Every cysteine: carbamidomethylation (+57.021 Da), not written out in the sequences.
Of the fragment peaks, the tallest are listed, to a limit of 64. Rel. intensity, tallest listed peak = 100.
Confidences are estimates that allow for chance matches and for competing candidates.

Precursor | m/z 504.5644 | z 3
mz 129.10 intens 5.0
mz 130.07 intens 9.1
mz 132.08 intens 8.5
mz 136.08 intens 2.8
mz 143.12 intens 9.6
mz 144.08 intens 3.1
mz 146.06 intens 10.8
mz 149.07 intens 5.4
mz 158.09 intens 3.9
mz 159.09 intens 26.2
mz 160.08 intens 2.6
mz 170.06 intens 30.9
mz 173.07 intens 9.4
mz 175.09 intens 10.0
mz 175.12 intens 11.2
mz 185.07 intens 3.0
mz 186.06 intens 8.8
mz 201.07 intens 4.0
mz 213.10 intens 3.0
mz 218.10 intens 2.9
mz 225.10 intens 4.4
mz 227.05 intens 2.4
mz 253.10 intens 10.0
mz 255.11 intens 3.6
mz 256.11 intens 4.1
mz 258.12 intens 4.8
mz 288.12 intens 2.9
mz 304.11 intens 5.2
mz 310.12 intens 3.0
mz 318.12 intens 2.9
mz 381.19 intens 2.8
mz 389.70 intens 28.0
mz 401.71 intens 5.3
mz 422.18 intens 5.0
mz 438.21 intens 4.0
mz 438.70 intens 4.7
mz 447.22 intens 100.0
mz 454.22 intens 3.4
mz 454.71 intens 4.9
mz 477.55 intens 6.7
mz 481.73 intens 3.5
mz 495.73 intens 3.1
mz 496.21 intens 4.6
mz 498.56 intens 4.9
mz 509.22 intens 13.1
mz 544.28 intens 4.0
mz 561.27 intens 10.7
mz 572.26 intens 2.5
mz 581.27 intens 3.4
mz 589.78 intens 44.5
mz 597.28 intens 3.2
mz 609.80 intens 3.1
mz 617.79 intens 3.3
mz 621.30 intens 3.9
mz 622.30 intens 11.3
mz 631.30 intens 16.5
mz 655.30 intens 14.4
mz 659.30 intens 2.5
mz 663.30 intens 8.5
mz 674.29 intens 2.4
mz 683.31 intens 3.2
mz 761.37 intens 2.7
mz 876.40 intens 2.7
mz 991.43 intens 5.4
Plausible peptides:
  WM[Oxidation]GLN[Deamidated]DRLSSCR (confidence 0.60)
  W[Oxidation]MGLN[Deamidated]DRLSSCR (confidence 0.40)
Matched peaks, taking the likeliest candidate: [(447.22, "y7²⁺"), (589.78, "y10²⁺"), (389.70, "y6²⁺"), (159.09, "immonium W"), (631.30, "y11-CH4SO²⁺"), (509.22, "y4"), (622.30, "y5"), (175.12, "y1"), (561.27, "y9²⁺"), (663.30, "y11²⁺"), (991.43, "y8-NH3"), (422.18, "y3"), (498.56, "p-H2O³⁺"), (438.70, "y7-NH3²⁺"), (438.21, "y7-H2O²⁺"), (158.09, "y1-NH3"), (255.11, "y4²⁺"), (581.27, "y10-NH3²⁺"), (495.73, "y8-H2O²⁺"), (318.12, "y2-NH3"), (381.19, "y6-NH3²⁺"), (761.37, "y6-NH3"), (876.40, "y7-NH3")]

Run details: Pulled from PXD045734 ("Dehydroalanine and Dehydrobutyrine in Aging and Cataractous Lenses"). Source organism: Homo sapiens. Sample details: material: lens fiber cells; extract: urea-insoluble fraction; lens region: inner nucleus. Digested with trypsin. These are HCD spectra acquired on Q Exactive.